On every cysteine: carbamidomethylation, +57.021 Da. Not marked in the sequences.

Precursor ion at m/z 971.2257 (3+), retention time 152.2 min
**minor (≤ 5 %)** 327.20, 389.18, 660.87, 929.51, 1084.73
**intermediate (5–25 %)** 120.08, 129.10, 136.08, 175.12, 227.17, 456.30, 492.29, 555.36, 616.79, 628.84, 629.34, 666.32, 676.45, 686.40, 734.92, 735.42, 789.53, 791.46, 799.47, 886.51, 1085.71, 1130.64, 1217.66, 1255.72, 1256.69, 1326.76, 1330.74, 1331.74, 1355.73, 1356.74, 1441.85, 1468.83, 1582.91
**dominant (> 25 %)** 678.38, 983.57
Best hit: ASTFCIPRPLLVLILSFPSIMVPLAR
Conf.: 99%
Modified residues: only the fixed ones | Chemical formula: C137H227N33O32S2 | Calculated monoisotopic mass: 2910.6591 Da | Share of listed intensity explained: 79% | Cleavages seen: 14 of 25 | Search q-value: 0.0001 | From protein: Thromboxane-A synthase (Tbxas1, P36423) | Position in protein: 216-241 | Protein's organism: Mus musculus | Measured neutral mass: 2910.655 Da | Residues whose order the peaks leave open: A1-T3, F4-L11, P23-A25
Interpreted peaks: Imm-F = 120.08, y1 = 175.12, LL internal = 227.17, b4-H2O = 389.18, y4 = 456.30, y9++ = 492.29, y5 = 555.36, b11++ = 628.84, b11++ M+1 = 629.34, PRPLLV internal = 676.45, b12++ = 678.38, y6 = 686.40, b13++ = 734.92, b13++ M+1 = 735.42, b14++ = 791.46, y7 = 799.47, y8 = 886.51, y9 = 983.57, y10 = 1130.64, y11 = 1217.66, b11 = 1256.69, y23++ = 1326.76, y12 = 1330.74, b12 = 1355.73, b12 M+1 = 1356.74, b13 = 1468.83

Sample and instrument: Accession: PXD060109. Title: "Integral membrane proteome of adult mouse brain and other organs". Organism of origin: Mus musculus. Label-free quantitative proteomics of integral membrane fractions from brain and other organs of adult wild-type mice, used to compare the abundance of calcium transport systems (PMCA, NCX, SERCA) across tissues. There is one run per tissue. Conditions of this sample: genotype: wild type; material: spleen; extract: integral membrane fraction (carbonate-extracted); time: adult. Protease for the digest: trypsin.